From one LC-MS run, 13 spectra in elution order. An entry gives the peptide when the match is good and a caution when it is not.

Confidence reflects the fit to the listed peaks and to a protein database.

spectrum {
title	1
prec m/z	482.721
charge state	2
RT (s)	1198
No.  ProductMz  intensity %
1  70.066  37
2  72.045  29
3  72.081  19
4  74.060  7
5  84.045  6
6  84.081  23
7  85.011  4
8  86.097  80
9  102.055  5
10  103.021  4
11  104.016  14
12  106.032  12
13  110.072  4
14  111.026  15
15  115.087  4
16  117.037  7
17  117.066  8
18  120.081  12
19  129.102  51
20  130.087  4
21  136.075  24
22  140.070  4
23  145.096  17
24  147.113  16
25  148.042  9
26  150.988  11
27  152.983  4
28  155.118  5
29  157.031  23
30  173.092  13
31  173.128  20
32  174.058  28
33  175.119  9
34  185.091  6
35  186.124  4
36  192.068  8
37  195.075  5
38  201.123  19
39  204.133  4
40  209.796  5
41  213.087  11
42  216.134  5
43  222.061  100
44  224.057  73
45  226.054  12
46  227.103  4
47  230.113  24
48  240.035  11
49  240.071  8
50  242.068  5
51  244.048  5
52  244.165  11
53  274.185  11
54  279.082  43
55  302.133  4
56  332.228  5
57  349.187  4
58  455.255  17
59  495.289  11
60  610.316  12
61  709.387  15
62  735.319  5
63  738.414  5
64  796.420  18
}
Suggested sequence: none found

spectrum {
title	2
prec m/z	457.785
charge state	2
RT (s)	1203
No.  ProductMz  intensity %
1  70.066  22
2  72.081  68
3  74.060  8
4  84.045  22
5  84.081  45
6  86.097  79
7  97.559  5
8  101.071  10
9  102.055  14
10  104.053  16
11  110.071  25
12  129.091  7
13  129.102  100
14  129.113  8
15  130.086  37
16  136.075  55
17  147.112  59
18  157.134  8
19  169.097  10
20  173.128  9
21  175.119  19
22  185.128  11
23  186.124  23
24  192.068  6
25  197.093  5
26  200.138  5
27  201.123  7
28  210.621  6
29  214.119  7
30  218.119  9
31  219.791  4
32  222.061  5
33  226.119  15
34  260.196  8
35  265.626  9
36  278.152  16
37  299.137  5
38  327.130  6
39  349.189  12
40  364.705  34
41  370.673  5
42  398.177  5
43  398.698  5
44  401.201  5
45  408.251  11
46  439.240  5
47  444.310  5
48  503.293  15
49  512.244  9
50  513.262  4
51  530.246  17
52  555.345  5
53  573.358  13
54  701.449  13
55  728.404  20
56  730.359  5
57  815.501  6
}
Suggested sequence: VNKELALK (probable)
Theoretical neutral mass: 913.5597 Da; From protein: Nucleolar protein 10 (Nol10, Q5RJG1); Position in protein: 449-456; Order not shown by the fragments: L5-A6
Peak annotations:
- 72.081: immonium V
- 84.045: immonium E-H2O
- 84.081: immonium K-NH3
- 86.097: immonium L/I
- 102.055: immonium E
- 129.102: y1-H2O
- 130.086: y1-NH3
- 147.112: y1
- 186.124: a2
- 197.093: b2-NH3
- 214.119: b2
- 260.196: y2
- 408.251: y7(2+)
- 444.310: y4
- 555.345: y5-H2O
- 573.358: y5
- 701.449: y6
- 815.501: y7

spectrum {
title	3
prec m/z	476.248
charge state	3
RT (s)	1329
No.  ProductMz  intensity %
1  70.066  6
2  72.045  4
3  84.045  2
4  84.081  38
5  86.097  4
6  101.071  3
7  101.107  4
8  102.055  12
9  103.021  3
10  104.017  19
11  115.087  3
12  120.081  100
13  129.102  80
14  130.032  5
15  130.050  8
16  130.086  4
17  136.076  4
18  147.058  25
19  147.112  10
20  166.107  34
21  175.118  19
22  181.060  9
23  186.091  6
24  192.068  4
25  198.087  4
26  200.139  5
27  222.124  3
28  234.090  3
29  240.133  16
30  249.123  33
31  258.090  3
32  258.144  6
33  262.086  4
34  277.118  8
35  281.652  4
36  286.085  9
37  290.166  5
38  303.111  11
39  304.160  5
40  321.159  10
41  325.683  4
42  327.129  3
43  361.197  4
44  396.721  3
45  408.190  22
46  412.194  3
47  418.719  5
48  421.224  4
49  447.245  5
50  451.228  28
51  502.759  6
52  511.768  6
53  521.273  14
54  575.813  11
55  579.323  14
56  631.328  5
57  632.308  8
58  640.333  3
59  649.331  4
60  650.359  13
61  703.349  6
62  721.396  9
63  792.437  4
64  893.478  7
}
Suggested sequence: GSADVIYAPPPPSR (possible)
Peak annotations:
- 70.066: immonium P
- 86.097: immonium L/I
- 136.076: immonium Y
- 175.118: y1
- 198.087: b3-H2O
- 325.683: y6(2+)
- 361.197: y7(2+)
- 650.359: y6
- 721.396: y7

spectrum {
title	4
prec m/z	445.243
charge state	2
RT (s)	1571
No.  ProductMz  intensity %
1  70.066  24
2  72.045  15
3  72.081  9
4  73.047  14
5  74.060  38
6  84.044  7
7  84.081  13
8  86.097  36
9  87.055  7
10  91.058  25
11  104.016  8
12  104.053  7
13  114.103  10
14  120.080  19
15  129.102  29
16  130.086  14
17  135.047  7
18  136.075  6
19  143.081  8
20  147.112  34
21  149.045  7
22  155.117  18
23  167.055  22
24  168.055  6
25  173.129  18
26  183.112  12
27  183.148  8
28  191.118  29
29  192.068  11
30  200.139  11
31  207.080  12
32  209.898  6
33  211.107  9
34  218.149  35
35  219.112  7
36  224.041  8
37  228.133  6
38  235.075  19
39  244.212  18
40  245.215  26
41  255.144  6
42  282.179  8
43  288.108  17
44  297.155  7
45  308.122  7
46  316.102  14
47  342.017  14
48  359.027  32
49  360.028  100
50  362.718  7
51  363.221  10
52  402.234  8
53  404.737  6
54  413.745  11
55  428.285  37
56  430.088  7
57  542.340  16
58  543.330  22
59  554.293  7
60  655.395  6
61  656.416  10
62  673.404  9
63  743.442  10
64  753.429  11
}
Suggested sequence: not identified

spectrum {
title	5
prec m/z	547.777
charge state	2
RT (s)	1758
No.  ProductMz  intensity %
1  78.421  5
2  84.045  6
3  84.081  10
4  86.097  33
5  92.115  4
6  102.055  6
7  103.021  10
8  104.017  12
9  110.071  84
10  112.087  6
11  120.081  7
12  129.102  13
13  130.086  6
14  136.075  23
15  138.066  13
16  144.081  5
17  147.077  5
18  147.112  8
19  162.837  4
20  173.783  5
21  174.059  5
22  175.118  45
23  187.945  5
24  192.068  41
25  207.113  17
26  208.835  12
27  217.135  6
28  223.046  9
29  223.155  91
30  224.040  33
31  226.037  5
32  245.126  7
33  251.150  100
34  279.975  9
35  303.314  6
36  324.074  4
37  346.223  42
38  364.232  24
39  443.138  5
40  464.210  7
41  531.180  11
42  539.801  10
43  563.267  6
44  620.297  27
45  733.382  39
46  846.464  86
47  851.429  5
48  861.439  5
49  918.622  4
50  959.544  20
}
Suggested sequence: unknown

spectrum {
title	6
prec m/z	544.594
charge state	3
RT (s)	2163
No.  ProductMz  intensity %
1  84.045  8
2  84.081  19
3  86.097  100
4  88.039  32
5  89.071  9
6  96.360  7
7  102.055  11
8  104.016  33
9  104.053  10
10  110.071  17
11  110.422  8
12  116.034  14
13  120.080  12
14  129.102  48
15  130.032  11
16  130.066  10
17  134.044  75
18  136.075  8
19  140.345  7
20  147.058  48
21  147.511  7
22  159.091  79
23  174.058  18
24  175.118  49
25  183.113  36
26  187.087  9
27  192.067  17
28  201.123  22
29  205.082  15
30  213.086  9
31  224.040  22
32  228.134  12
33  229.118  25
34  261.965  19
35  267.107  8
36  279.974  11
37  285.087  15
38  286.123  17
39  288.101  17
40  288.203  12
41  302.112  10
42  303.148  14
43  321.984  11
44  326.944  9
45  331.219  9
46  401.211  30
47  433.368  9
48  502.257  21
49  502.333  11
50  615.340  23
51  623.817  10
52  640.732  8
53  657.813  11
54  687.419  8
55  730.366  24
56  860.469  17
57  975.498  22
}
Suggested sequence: no reliable match

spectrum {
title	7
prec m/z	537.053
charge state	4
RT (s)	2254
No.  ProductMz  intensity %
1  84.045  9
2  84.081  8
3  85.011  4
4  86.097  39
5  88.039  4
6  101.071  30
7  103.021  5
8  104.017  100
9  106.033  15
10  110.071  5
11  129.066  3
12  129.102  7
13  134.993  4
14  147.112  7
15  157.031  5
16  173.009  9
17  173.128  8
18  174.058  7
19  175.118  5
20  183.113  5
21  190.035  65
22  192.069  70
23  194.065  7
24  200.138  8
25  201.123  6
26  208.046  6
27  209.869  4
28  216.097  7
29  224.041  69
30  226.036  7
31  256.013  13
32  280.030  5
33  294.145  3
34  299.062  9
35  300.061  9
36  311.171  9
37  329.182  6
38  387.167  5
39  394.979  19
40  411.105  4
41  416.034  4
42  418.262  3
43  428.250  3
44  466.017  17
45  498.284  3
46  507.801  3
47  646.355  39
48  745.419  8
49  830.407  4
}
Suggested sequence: no peptide assigned

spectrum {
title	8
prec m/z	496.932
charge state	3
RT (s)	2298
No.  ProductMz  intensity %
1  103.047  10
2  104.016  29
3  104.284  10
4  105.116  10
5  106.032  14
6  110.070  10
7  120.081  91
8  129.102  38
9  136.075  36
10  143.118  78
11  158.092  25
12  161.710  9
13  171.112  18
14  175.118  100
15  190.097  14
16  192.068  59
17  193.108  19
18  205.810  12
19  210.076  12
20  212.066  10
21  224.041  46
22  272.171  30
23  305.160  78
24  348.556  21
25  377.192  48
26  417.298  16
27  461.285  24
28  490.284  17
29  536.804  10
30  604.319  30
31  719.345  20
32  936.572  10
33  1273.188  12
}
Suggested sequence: GLTKEQIDNLAMR (confident)
Theoretical neutral mass: 1487.7766 Da; From protein: E3 ubiquitin-protein ligase RLIM (Rlim, Q9WTV7); Position in protein: 523-535; Order not shown by the fragments: G1-L2, T3-I7, A11-M12
Peak annotations:
- 143.118: a2
- 158.092: y1-NH3
- 171.112: b2
- 175.118: y1
- 377.192: y3
- 490.284: y4
- 604.319: y5
- 719.345: y6

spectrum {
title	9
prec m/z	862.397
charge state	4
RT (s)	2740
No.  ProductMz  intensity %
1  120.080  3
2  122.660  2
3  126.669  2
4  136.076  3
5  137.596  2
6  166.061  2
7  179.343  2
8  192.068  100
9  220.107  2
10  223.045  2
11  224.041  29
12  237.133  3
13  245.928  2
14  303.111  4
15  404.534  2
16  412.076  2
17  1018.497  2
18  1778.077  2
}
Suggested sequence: none found

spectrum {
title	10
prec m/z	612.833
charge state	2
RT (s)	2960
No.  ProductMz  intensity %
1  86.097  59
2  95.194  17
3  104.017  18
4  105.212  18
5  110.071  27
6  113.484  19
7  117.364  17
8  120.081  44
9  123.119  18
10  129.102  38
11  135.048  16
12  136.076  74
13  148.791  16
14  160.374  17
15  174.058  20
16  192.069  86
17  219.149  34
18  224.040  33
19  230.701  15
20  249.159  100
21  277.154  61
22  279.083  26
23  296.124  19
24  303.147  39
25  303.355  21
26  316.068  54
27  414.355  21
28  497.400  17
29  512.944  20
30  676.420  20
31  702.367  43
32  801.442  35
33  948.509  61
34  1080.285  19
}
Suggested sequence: YIFVEVTPTR (possible)
Peak annotations:
- 86.097: immonium L/I
- 120.081: immonium F
- 136.076: immonium Y
- 249.159: a2
- 277.154: b2
- 702.367: y6
- 801.442: y7
- 948.509: y8

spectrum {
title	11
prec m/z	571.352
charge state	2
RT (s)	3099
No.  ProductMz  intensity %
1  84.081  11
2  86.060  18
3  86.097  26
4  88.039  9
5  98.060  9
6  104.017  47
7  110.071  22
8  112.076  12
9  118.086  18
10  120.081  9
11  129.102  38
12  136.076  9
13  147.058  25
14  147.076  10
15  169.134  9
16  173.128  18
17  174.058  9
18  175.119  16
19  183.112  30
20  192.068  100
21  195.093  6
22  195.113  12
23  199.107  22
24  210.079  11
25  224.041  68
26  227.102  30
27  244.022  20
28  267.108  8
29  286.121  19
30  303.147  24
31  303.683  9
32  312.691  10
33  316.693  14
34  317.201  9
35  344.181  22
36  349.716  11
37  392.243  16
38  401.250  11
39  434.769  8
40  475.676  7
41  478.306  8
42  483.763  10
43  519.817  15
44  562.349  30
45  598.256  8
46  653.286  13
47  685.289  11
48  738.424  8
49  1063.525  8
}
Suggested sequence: no reliable match

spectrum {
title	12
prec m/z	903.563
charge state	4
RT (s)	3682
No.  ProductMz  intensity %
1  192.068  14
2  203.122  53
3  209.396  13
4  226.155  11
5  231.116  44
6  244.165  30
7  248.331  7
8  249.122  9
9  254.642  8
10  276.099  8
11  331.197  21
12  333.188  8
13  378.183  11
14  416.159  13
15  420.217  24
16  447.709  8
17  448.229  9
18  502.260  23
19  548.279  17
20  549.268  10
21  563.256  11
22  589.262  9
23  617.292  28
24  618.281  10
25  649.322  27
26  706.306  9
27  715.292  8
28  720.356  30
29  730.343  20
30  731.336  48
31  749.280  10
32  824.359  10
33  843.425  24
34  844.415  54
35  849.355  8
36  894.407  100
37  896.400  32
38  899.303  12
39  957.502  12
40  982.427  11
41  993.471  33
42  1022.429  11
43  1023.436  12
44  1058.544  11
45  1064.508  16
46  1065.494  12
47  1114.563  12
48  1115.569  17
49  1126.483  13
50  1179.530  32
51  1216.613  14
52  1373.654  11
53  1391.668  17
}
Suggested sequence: no confident match

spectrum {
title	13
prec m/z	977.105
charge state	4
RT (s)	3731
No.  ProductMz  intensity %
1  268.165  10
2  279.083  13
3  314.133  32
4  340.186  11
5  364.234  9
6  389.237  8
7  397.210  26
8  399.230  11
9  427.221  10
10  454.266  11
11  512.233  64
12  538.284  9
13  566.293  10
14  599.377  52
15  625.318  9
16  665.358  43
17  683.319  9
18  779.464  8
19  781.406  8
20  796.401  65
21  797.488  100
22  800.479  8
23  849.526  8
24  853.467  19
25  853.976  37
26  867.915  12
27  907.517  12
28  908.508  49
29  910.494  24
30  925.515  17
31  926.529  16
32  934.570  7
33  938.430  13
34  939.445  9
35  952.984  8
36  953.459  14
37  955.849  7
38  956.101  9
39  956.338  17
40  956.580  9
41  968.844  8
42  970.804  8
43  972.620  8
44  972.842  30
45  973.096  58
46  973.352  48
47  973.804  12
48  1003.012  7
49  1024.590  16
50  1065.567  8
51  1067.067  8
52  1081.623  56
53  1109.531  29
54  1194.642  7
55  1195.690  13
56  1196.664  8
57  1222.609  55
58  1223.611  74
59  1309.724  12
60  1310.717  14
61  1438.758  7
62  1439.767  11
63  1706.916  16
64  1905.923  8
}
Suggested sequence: unassigned
Some peaks fit a peptide that may have been co-isolated: IHISDVMPTDLPGLEDLGVQPTPLELK/3 at m/z 976.52, with b3 364.234, y3 389.237, b5 566.293, y5 599.377, b6 665.358, b7 796.401, y10 1081.623, b10 1109.531, b11 1222.609

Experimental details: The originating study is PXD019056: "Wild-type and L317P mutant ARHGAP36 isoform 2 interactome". The sample derives from Mus musculus. The study asks which proteins preferentially bind active ARHGAP36 isoform 2, a Gli-activating GAP-like protein. NIH-3T3 fibroblasts were retrovirally transduced with LAP-tagged wild-type or inactive L317P mutant ARHGAP36, and interactors were isolated by tandem affinity purification and compared by spectral counting. Sample details: strain: NIH-3T3; material: fibroblast cells; treatment: retroviral transduction of ARHGAP36-LAP; time: 24 hours after transduction; medium: DMEM with 10% calf serum; extract: LAP tandem affinity purification (anti-GFP and S-protein beads), on-bead digest. Peptides were generated by digestion with trypsin.